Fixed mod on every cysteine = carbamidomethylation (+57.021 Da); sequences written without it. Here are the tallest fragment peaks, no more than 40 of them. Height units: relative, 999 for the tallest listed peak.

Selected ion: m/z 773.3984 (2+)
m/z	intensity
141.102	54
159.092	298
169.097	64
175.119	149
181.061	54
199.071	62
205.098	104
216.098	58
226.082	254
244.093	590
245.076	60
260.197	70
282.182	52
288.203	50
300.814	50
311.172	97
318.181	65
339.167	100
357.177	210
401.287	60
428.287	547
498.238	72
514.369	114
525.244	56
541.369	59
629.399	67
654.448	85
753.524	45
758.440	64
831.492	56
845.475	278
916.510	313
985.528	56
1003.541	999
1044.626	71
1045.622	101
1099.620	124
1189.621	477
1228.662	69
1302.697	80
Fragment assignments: y1 +R 175.12, y2 +L 288.20, y3 +L 401.29, y4 +L 514.37, y5 +D 629.40, y6 +E 758.44, y7 +S 845.48, y8 +A 916.51, y9 +S 1003.54, y10 +W 1189.62, y11 +L 1302.70, b2 +EN 244.09, b3 +L 357.18, y9-H2O 985.53, b2-H2O 226.08, b3-H2O 339.17, b4-H2O 525.24, a2 216.10, int. ED 245.08, Imm-W 159.09
Candidates:
- ENLWSASEDLLLR [99%]
Modifications: none; Molecular formula: C68H108N18O23; Precursor mass error: -0.8 ppm
Further peaks fit a co-eluting peptide: FGLEGCEVLIPALK, charge 2, m/z 773.42; its peaks: b2 205.10, y2 260.20, b3 318.18, y4 428.29, y5 541.37, y7 753.52, y10 1099.62, y11 1228.66

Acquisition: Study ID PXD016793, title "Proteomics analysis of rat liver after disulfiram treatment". Taxon: Rattus norvegicus. Sample details: strain: Sprague-Dawley; material: liver; treatment: none (standard diet alone); dose: 0 mg/kg body weight; medium: standard diet; time: 12 weeks. Proteins were digested with trypsin. MS instrument: Q Exactive | fragmentation: HCD.